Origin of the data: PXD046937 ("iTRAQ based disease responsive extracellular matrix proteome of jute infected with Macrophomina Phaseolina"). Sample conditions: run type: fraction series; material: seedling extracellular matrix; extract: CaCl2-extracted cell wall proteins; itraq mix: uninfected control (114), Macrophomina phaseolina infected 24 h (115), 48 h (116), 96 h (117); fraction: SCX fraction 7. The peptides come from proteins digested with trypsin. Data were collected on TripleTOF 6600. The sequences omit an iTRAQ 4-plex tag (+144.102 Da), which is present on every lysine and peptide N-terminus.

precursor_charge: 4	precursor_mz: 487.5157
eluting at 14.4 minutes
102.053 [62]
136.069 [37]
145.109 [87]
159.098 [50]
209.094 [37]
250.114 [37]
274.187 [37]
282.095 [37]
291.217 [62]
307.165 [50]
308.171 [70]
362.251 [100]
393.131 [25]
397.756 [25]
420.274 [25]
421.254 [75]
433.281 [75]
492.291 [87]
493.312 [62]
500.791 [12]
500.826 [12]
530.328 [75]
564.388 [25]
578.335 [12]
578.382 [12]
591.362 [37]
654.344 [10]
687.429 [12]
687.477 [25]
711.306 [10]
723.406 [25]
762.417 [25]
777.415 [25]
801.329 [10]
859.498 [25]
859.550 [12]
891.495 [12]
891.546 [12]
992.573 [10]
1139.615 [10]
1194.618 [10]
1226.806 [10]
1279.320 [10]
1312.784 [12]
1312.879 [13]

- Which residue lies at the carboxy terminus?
  Residue: lysine (K).

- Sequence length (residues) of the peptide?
  16 residues.

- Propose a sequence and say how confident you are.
  YIAVGNEVQPSDPAAK
Conf.: 99%
Alternative assignments: none found

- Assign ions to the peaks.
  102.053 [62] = Imm-E
136.069 [37] = ?
145.109 [87] = whole tag
159.098 [50] = ?
209.094 [37] = ?
250.114 [37] = ?
274.187 [37] = y1-NH3
282.095 [37] = ?
291.217 [62] = y1
307.165 [50] = ?
308.171 [70] = b1
362.251 [100] = y2
393.131 [25] = ?
397.756 [25] = ?
420.274 [25] = ?
421.254 [75] = b2
433.281 [75] = y3
492.291 [87] = b3
493.312 [62] = ?
500.791 [12] = ?
500.826 [12] = ?
530.328 [75] = y4
564.388 [25] = ?
578.335 [12] = ?
578.382 [12] = ?
591.362 [37] = b4
654.344 [10] = ?
687.429 [12] = ?
687.477 [25] = ?
711.306 [10] = ?
723.406 [25] = ?
762.417 [25] = b6
777.415 [25] = ?
801.329 [10] = ?
859.498 [25] = ?
859.550 [12] = ?
891.495 [12] = b7
891.546 [12] = ?
992.573 [10] = ?
1139.615 [10] = ?
1194.618 [10] = ?
1226.806 [10] = ?
1279.320 [10] = ?
1312.784 [12] = ?
1312.879 [13] = ?